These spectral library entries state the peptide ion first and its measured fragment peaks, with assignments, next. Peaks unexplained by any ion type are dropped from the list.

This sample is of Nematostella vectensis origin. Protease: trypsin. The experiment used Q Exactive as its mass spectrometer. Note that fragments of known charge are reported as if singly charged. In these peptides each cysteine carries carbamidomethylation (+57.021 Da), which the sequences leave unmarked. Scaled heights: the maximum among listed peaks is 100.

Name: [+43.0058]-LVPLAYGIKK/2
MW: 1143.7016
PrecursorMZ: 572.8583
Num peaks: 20
84.081 15 imm. K-NH3
86.097 37 imm. L/I
129.102 46 a1
130.087 4 y1-NH3
136.076 5 imm. Y
147.113 9 y1
157.097 53 b1
183.149 10 int. PL-CO
211.144 6 int. PL
228.170 4 a2
256.165 7 b2
275.207 2 y2
282.181 8 int. PLA
502.268 3 int. PLAYG
608.376 4 y5
615.348 5 int. PLAYGI
679.414 12 y6
792.494 7 y7
889.550 100 y8
988.619 3 y9
Assignment confidence: 0.90

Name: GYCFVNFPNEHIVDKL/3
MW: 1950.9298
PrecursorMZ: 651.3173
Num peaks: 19
136.076 97 imm. Y
193.097 60 a2
221.092 13 b2
260.197 19 y2
361.187 22 int. FVN
375.223 8 y3
381.122 27 b3
407.172 13 int. CFV
474.290 12 y4
478.202 9 int. PNEH
591.287 15 int. PNEHI
690.359 14 int. PNEHIV
724.433 6 y6
1046.557 7 y9-H2O
1064.572 100 y9
1211.638 23 y10
1308.656 7 y11-NH3
1325.683 27 y11
1424.755 14 y12
Assignment confidence: 0.99

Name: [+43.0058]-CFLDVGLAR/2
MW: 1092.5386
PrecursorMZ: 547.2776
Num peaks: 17
86.097 100 imm. L/I
120.081 33 imm. F
133.043 22 imm. C(cam)
157.134 12 int. LA-CO
175.119 12 y1
176.049 25 a1
185.129 7 int. LA
204.044 37 b1
233.164 7 int. FL-CO
246.156 3 y2
261.159 4 int. FL
351.111 15 b2
416.262 14 y4
515.330 18 y5
630.357 20 y6
743.441 17 y7
890.507 25 y8
Assignment confidence: 0.90

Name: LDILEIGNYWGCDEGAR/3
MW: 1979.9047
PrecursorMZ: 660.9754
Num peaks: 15
159.092 68 imm. W
175.119 15 y1
201.123 17 a2
229.118 17 b2
285.154 6 int. IGN
303.179 12 y3
342.203 18 b3
356.220 8 int. ILE
432.220 20 y4
471.246 12 int. DILE
547.247 17 y5
584.330 11 b5
707.276 16 y6
764.298 100 y7
950.376 41 y8
Assignment confidence: 0.99